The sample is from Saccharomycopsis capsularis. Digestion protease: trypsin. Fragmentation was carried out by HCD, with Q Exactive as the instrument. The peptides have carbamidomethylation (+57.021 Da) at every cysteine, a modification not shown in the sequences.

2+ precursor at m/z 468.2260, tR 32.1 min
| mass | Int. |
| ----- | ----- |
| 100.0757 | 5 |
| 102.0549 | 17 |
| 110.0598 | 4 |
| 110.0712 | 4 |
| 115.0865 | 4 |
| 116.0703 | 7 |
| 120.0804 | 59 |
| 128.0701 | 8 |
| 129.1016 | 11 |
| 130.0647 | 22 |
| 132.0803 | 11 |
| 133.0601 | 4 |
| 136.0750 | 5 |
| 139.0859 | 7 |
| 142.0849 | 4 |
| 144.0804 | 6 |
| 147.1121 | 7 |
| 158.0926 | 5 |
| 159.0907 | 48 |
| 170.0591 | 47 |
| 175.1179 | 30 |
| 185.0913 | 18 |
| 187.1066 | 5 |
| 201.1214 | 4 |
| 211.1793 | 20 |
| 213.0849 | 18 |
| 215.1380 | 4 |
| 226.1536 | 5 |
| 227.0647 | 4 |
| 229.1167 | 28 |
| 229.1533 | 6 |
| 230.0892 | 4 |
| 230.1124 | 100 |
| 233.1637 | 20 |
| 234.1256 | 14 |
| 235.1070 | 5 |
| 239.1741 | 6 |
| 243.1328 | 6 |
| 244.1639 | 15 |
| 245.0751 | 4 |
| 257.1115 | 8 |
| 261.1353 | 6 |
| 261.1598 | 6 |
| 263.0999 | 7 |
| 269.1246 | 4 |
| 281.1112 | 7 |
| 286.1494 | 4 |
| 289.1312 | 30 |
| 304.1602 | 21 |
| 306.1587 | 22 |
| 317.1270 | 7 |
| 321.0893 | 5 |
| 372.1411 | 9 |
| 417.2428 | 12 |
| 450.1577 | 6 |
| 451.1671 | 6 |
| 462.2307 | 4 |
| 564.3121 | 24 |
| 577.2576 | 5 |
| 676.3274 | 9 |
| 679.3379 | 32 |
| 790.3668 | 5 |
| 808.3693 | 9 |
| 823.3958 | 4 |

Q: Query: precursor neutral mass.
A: Multiplying (m/z − 1.00728) by 2 gives a neutral mass of 934.437 Da.

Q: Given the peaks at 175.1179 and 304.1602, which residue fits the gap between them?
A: Here the gap is 129.0423, a match for glutamate (E) with its residue mass of 129.0426.

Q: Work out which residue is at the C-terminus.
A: Arginine, i.e. R.

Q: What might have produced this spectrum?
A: [+26.0157]-TEDFLER (prob. 90%)

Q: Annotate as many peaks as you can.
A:
100.0757  a1
102.0549  imm E
120.0804  imm F
128.0701  b1
158.0926  y1-NH3
175.1179  y1
229.1167  a2
257.1115  b2
286.1494  y2-H2O
304.1602  y2
372.1411  b3
417.2428  y3
564.3121  y4
679.3379  y5
790.3668  y6-H2O

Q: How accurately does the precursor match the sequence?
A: Calculated m/z: 468.2271; error: -2.3 ppm.

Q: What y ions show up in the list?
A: y1, y2, y3, y4 and y5.

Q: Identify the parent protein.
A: RP21 (DASC09_045360, A0AAV5QR40, Saccharomycopsis crataegensis), residues 101 to 107.

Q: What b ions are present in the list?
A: b1, b2 and b3.